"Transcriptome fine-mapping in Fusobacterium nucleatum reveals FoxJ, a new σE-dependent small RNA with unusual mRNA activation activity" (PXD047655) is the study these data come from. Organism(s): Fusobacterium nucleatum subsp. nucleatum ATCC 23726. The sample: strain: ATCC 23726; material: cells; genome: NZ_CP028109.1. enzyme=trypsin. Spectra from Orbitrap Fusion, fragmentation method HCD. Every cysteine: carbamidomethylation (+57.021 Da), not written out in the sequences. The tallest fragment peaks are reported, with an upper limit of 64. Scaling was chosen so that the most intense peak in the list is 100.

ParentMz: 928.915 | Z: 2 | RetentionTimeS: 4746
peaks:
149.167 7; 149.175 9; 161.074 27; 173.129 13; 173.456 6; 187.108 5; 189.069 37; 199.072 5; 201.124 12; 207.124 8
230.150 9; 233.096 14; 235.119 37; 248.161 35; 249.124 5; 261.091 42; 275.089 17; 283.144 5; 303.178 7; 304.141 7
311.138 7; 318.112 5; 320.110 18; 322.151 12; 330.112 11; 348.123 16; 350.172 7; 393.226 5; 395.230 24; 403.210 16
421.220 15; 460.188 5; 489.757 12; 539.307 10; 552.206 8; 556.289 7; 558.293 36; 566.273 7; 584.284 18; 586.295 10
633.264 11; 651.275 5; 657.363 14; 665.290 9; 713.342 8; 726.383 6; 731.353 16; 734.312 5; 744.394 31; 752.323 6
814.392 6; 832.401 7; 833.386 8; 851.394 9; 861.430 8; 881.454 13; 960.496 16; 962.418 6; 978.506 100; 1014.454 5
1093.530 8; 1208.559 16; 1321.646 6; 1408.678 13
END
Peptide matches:
1. GMMESLDDPHSVYFTK, probability 0.99
Theoretical neutral mass: 1855.8121 Da; Explained intensity: 75%; Order not shown by the fragments: G1-M2, T15-K16
Ions assigned: a2+ 161.074 | SL-CO internal 173.129 | SV internal 187.108 | b2+ 189.069 | SL internal 201.124 | PH-CO internal 207.124 | y2-H2O+ 230.150 | ME-CO internal 233.096 | PH internal 235.119 | y2+ 248.161 | FT internal 249.124 | ME internal 261.091 | YF-CO internal 283.144 | PHS-H2O internal 304.141 | YF internal 311.138 | b3+ 320.110 | PHS internal 322.151 | MES-H2O internal 330.112 | MES internal 348.123 | SVY internal 350.172 | y3+ 395.230 | PHSV internal 421.220 | y8++ 489.757 | y4+ 558.293 | PHSVY internal 584.284 | y5+ 657.363 | y6-H2O+ 726.383 | PHSVYF internal 731.353 | y6+ 744.394 | y7+ 881.454 | y8-H2O+ 960.496 | y8+ 978.506 | y9+ 1093.530 | y10+ 1208.559 | y11+ 1321.646 | y12+ 1408.678